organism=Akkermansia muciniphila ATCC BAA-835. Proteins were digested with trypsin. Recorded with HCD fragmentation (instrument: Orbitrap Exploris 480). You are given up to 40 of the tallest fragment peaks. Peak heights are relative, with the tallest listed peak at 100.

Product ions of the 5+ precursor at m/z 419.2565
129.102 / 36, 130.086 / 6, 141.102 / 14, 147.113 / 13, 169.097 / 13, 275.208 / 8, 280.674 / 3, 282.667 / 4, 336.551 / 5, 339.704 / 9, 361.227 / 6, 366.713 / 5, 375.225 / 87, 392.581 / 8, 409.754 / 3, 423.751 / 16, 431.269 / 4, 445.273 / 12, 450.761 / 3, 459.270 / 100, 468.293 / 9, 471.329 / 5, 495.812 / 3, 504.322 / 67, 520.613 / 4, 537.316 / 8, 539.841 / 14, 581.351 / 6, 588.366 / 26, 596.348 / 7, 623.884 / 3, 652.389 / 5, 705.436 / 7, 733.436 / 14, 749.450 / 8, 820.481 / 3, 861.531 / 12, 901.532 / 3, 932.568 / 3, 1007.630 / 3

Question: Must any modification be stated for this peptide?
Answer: Nope.

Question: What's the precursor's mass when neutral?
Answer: The calculation (m/z − 1.00728) × 5 returns 2091.246 Da.

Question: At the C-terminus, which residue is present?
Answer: K, that is, lysine.

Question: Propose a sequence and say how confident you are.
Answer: KRAPQPAPAPAPSRPVPVKK
Probability: 99%

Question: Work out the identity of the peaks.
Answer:
129.10  y1-H2O
130.09  y1-NH3
141.10  internal AP-CO
147.11  y1
169.10  internal AP
275.21  y2
282.67  b5-NH3^2
336.55  y9^3
339.70  b6^2
366.71  b7-NH3^2
375.23  b7^2
392.58  y11^3
423.75  b8^2
450.76  b9-NH3^2
459.27  b9^2
471.33  y4
495.81  y9-NH3^2
504.32  y9^2
537.32  internal PSRPV
539.84  y10^2
581.35  b5
588.37  y11^2
623.88  y12^2
749.45  b7
820.48  y16^2
1007.63  y9

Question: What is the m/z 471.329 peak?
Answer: The ion observed at m/z 471.329 is y4. It represents the last 4 residues (PVKK), charge 1+.

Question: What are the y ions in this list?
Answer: y1, y2, y4, y9, y10, y11, y12 and y16.

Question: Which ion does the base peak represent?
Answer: The peak at m/z 459.270 belongs to b9^2, i.e. the first 9 residues (KRAPQPAPA), charge 2+.